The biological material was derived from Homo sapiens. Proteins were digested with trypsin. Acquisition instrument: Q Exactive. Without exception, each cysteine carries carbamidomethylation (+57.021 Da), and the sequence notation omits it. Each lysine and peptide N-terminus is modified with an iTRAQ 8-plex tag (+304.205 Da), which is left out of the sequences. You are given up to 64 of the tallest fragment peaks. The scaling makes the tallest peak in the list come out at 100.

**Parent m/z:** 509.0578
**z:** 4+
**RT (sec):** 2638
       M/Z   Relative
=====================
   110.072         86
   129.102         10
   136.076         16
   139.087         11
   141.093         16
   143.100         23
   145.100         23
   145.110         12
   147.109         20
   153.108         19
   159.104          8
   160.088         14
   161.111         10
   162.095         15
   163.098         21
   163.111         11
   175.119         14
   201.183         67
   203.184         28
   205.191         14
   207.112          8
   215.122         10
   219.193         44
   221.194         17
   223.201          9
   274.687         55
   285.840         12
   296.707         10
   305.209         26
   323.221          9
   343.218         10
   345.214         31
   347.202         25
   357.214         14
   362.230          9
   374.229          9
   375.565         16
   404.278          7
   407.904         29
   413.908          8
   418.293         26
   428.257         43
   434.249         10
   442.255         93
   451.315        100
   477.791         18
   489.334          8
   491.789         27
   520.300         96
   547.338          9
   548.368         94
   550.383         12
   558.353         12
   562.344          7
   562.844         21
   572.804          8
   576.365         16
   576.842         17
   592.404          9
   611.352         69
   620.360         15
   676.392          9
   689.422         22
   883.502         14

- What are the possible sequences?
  {"LRN(deam)GHVGISFVPK": "98%"}

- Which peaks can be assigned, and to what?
  110.072 = Imm-H | 274.687 = y2 2+ | 305.209 = whole tag | 345.214 = b3 2+ | 347.202 = b7 3+ | 357.214 = internal VGIS | 413.908 = b9 3+ | 418.293 = b1 | 442.255 = b5 2+ | 451.315 = y1 | 491.789 = b6 2+ | 520.300 = b7 2+ | 548.368 = y2 | 576.842 = b8 2+ | 611.352 = b9-H2O 2+ | 620.360 = b9 2+ | 689.422 = b3 | 883.502 = b5

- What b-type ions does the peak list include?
  b1, b3, b5, b6, b7, b8 and b9.

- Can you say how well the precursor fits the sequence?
  The theoretical value, m/z 509.0584, yields a relative error of -1.1 ppm.

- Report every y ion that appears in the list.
  y1 and y2.

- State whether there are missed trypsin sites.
  1, C-terminal to R2.